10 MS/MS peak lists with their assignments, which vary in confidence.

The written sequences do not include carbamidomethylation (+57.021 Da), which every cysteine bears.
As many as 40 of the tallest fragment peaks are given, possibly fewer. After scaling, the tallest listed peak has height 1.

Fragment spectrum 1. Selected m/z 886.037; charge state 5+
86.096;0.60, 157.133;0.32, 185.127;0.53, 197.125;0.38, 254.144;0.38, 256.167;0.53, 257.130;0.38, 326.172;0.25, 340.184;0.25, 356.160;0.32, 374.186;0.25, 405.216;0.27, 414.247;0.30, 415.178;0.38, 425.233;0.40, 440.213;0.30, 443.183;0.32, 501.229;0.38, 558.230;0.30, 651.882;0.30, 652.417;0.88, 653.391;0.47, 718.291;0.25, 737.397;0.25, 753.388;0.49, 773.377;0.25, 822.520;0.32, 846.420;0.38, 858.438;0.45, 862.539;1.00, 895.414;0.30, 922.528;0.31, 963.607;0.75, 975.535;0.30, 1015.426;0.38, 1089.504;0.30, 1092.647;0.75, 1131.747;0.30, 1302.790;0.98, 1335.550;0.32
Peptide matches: no peptide assigned

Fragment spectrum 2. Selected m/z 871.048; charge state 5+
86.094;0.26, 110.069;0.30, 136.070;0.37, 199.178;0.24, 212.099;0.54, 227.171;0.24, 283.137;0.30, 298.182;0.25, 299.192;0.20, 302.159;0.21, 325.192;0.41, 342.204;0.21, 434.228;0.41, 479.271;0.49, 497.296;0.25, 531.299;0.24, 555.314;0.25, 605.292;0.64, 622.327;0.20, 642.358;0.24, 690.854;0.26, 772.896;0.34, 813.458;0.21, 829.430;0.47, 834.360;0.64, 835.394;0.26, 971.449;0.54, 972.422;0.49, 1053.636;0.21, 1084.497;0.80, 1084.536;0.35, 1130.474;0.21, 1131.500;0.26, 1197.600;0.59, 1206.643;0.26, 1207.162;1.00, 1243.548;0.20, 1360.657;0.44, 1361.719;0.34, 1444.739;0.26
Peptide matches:
1. LLDQCENQELEAPGGIATPPVYGQLLALYLLHNDMNNAR (90%)
Cleavages seen: 11 of 38
From protein: COP9 signalosome complex subunit 8 (COPS8, Q99627)
Residues: 16-54
Order not shown by the fragments: L1-D3, Q4-E9, E11-T18, P19-L25, A27-L28, L31-H32, N33-D34, M35-R39
Peak labels: imm L/I 86.09, imm H 110.07, a2 199.18, internal-PGGI 325.19, b3 342.20, y5 605.29, y13++ 772.90, y14++ 829.43, y7 834.36, y9 1084.50, b9 1130.47, y10 1197.60, y21++ 1206.64, b10 1243.55, y11 1360.66

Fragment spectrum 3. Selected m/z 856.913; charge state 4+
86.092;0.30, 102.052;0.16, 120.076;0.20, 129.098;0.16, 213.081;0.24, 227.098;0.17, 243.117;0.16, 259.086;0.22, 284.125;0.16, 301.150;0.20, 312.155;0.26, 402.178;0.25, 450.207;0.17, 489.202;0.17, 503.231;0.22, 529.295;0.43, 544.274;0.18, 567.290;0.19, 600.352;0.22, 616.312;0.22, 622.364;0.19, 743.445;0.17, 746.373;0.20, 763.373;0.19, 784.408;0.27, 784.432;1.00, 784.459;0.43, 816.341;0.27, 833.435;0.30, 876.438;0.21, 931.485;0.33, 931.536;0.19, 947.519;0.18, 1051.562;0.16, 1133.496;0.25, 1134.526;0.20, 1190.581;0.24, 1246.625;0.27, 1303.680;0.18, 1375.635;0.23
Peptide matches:
1. IGFPETTEEELEEIASENSDCIFPSAPDVKA (60%)
2. other (40%)
Peak labels: y5 529.30, b5 544.27, b7 746.37, y8 784.41, y9 931.49, b10 1133.50, b12 1375.64

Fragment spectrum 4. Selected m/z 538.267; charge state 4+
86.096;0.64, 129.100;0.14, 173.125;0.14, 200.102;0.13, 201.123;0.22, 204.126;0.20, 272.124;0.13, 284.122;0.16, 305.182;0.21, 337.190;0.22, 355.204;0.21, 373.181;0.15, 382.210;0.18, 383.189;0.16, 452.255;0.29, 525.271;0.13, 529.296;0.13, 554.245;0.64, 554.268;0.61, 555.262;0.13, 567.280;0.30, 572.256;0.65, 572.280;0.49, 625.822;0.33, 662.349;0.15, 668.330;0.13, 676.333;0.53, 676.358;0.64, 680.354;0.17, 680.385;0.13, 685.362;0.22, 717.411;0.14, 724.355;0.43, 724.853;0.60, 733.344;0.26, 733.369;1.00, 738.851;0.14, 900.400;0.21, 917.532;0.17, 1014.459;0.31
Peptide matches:
1. QATVGDINTERPGMLDFTGK (90%)
Cleavages seen: 8 of 19
From protein: Acyl-CoA-binding protein (DBI, P07108)
Residues: 34-53
Order not shown by the fragments: Q1-A2, T3-I7, E10-M14, T18-K20
Peak labels: imm L/I 86.10, b2 200.10, internal-TV 201.12, internal-VGD 272.12, b3-NH3 284.12, y3 305.18, b4-H2O 382.21, b4-NH3 383.19, y4 452.26, y5 567.28, y11++ 625.82, y6-H2O 662.35, b7-NH3 668.33, y12++ 676.33, y6 680.35, b7 685.36, y13-H2O++ 724.36, y13-NH3++ 724.85, y13++ 733.37

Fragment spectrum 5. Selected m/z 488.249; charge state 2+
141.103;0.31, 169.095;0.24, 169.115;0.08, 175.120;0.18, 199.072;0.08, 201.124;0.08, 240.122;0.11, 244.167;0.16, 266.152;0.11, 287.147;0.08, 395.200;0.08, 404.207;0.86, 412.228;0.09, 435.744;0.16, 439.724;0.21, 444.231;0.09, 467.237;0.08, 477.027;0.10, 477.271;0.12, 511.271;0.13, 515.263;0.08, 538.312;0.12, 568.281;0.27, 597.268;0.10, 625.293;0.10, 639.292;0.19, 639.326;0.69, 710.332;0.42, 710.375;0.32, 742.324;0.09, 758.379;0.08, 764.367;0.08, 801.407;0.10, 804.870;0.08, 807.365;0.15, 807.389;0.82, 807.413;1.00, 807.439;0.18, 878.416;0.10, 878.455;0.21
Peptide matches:
1. PAPAATYER (75%)
2. other (25%)
Peak labels: a2 141.10, b2 169.10, y1 175.12, b3 266.15, y7-H2O++ 395.20, y7++ 404.21, y8++ 439.72, y4 568.28, y7 807.39, y8 878.46

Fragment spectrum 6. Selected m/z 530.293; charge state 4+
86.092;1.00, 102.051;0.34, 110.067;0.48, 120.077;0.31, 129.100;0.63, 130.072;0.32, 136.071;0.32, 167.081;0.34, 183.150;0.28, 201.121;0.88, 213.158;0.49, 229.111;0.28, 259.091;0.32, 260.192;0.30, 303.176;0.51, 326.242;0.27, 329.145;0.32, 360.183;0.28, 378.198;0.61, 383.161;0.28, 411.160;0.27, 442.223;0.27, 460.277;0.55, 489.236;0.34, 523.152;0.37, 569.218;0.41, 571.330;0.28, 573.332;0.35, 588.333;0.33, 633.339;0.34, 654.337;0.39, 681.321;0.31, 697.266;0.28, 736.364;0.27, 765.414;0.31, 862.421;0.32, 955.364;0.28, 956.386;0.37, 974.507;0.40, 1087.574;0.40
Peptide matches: no peptide assigned

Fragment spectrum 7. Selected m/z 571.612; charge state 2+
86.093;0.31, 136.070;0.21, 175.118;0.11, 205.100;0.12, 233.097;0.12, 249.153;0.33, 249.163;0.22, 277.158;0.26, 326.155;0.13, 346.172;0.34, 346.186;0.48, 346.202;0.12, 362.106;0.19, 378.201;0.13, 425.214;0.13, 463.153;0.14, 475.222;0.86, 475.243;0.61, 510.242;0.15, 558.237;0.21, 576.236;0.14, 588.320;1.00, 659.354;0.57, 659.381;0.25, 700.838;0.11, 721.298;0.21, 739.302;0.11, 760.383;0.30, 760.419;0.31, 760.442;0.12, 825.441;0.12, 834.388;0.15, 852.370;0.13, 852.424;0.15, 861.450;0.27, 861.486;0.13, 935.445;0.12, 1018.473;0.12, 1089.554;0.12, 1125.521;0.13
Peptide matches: no confident match

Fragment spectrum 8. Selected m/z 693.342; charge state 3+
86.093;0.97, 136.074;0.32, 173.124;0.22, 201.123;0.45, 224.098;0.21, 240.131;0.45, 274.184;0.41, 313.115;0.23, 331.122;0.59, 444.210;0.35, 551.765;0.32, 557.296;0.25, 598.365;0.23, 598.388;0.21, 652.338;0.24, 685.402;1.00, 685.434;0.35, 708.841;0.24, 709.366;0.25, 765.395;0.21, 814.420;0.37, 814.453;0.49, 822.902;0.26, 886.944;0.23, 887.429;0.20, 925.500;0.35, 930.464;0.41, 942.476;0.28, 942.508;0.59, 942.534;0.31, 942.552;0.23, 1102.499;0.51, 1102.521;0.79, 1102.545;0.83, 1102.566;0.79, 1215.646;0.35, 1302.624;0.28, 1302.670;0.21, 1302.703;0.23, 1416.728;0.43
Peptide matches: not identified

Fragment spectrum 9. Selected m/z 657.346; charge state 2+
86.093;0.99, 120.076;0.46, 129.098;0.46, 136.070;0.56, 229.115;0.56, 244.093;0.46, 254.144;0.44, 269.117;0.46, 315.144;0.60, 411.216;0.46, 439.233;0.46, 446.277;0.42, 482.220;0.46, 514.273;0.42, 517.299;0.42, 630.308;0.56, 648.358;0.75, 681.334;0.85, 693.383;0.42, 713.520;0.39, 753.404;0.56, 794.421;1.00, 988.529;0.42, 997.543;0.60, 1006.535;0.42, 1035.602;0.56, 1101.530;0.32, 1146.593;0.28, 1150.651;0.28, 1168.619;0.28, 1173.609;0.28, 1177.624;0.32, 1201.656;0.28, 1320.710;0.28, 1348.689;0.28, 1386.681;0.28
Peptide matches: unknown

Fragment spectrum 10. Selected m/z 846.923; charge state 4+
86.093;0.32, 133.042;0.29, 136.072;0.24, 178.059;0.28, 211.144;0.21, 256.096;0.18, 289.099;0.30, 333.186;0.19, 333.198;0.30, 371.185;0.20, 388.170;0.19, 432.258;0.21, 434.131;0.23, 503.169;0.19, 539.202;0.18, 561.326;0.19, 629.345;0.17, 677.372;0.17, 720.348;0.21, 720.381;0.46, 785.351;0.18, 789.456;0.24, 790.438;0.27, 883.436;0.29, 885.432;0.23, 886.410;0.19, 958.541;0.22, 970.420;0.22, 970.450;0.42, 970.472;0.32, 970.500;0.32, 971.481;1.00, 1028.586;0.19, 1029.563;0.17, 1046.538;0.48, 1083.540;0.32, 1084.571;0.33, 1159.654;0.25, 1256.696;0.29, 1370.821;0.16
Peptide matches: unassigned

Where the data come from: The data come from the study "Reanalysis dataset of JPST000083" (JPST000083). The sample comes from Homo sapiens. Protease used: trypsin. The spectra were recorded on TripleTOF 5600.